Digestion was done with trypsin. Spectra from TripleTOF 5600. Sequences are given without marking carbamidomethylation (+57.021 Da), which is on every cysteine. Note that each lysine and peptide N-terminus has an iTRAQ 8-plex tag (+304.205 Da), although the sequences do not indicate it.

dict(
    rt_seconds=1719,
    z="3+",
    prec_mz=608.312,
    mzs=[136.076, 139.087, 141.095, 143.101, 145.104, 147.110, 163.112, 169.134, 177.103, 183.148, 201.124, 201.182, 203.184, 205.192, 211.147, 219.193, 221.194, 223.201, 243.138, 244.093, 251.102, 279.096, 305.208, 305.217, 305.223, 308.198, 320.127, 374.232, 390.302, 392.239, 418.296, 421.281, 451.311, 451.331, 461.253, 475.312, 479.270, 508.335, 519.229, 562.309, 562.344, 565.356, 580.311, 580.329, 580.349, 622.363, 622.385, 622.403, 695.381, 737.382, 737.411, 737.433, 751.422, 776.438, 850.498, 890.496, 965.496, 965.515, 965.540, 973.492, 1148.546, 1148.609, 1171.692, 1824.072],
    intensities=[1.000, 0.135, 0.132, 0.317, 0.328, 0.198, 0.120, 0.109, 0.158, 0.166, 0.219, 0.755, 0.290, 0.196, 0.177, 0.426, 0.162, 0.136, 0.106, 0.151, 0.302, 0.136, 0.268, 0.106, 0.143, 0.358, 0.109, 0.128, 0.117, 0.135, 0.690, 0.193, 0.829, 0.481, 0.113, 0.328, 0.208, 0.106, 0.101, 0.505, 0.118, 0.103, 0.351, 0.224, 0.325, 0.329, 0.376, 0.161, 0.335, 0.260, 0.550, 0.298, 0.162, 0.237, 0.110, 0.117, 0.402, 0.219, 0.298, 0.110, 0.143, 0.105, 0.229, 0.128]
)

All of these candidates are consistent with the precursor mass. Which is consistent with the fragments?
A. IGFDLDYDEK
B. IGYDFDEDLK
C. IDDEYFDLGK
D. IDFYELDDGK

A fits best.

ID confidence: firm, 99%
Fragment ions:
| m/z | ion |
|---|---|
| 136.076 | immonium Y |
| 305.208 | cleaved tag |
| 390.302 | a1 |
| 418.296 | b1 |
| 451.311 | y1 |
| 475.312 | b2 |
| 562.344 | y2-H2O |
| 580.349 | y2 |
| 622.385 | b3 |
| 695.381 | y3 |
| 737.411 | b4 |
| 850.498 | b5 |
| 965.515 | b6 |
| 973.492 | y5 |